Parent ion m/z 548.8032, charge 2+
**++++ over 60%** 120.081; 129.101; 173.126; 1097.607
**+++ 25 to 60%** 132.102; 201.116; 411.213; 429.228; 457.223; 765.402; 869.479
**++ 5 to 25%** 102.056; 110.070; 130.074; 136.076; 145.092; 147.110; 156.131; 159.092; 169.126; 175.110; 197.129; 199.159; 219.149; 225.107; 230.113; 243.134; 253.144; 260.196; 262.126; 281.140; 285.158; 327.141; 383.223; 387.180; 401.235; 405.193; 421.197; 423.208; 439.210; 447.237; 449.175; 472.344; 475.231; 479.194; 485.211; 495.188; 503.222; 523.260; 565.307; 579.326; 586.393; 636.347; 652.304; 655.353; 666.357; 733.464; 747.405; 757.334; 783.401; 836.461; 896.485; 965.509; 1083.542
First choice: SIIGAHSVAEL
Probability correct: 0.95
Close rivals: none close
Mods: none; Precursor error: -0.5 ppm; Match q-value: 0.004; Observed mass: 1095.592 Da
Annotation: 102.056 = imm. E; 110.070 = imm. H; 132.102 = y1; 173.126 = a2; 243.134 = y2-H2O; 383.223 = b8 2+; 579.326 = b6; 666.357 = b7; 783.401 = y8; 836.461 = b9; 896.485 = y9; 965.509 = b10

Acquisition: The proteins underwent trypsin digestion.